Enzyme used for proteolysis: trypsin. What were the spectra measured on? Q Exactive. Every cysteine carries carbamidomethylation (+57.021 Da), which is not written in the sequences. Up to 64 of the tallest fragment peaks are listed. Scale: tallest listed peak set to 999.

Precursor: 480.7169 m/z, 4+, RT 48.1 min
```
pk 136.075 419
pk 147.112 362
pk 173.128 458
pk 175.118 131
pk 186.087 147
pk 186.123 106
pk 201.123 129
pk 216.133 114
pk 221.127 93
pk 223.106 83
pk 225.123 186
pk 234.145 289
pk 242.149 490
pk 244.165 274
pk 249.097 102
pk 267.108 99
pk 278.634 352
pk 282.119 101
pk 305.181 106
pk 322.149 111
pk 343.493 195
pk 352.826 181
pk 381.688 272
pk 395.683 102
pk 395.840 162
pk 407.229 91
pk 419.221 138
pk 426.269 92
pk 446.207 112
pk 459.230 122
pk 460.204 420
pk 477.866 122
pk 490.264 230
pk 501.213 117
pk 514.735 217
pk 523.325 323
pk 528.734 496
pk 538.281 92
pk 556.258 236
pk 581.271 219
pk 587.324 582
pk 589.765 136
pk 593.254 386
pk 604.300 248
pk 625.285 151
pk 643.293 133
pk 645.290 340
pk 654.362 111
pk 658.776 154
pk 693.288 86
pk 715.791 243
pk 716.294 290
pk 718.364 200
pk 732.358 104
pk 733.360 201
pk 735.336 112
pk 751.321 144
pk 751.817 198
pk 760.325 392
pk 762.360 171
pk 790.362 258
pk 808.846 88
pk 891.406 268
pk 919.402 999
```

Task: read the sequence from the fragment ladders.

For the precursor at m/z 480.7169 in charge state 4+, the neutral mass is 1918.838 Da.

y ladder as read from the C-terminus, with water plus a proton (19.018) as the base:
y1 147.112: +128.094 = K
y2 234.145: +87.033 = S
y3 305.181: +71.036 = A
y4 419.221: +114.040 = N
y5 490.264: +71.043 = A
y6 604.300: +114.036 = N
y7 735.336: +131.036 = M
Intact peptide (MH+) less the final y ion: 1184.51 = a gap, not read here

b-ion series, N-terminus onward, starting at 1.007 (a proton):
b? 556.258: +555.251 = a gap, not read here
b? 643.293: +87.035 = S
b? 790.362: +147.069 = F
b? 919.402: +129.040 = E

Across the two ladders, b 919.402 to the complement of y 735.336: 266.12 = perhaps E + H (order unknown)

Sequence with mass gaps: {555.251}SFE{266.12}MNANASK.

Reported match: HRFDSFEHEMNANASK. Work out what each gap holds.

555.251: HRFD, 555.255 by calculation
266.12: HE, 266.102 by calculation
The peptide's calculated mass is 1918.838 Da.

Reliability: near certain, 99%
Fragment assignments: 147.112 y1, 234.145 y2, 305.181 y3, 419.221 y4, 490.264 y5, 604.300 y6, 735.336 y7, 556.258 b4, 278.634 b4 2+, 643.293 b5, 322.149 b5 2+, 790.362 b6, 395.683 b6 2+, 919.402 b7, 460.204 b7 2+, 528.734 b8 2+, 352.826 b8 3+, 593.254 b9 2+, 395.840 b9 3+, 658.776 b10 2+, 715.791 b11 2+, 751.321 b12 2+, 501.213 b12 3+, 216.133 y2-H2O, 625.285 b5-H2O, 762.360 a6, 891.406 a7, 186.087 int. NA, 249.097 int. EH-H2O, 267.108 int. EH, 716.294 b11 2+ isotope, 751.817 b12 2+ isotope